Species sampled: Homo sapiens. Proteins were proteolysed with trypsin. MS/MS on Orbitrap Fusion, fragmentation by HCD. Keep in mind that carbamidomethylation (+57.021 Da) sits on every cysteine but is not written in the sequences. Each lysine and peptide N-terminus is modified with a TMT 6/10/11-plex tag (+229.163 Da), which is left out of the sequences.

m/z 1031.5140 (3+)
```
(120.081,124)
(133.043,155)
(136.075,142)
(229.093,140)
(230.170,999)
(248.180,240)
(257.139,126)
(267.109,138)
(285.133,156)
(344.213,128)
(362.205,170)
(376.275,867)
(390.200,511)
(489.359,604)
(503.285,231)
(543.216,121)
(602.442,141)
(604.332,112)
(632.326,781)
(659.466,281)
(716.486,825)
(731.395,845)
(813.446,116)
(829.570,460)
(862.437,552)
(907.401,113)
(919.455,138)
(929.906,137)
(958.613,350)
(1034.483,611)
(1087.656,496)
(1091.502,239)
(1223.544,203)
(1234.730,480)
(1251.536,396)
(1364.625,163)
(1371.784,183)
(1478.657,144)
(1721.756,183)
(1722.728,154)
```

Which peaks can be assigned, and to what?
376.275: y1 +K, 489.359: y2 +L, 602.442: y3 +I, 659.466: y4 +G, 716.486: y5 +G, 829.570: y6 +L, 958.613: y7 +E, 1087.656: y8 +E, 1234.730: y9 +F, 1371.784: y10 +H, 390.200: b1 +C, 503.285: b2 +I, 632.326: b3 +E, 731.395: b4 +V, 862.437: b5 +M, 919.455: b6 +G, 1034.483: b7 +D, 1091.502: b8 +G, 1251.536: b9 +C, 1364.625: b10 +L, 1478.657: b11 +N, 1721.756: b13 +NE, 929.906: b14²⁺ +H, 362.205: a1, 604.332: a3, 1223.544: a9, 229.093: int. NN, 257.139: int. HF-CO, 267.109: int. EH, 285.133: int. HF, 543.216: int. EHFE, 120.081: imm. F, 133.043: imm. C(cam), 230.170: intact tag

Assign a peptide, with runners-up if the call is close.
  CIEVMGDGCLNNEHFEELGGILK	99%

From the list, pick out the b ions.
b1, b2, b3, b4, b5, b6, b7, b8, b9, b10, b11, b13 and b14.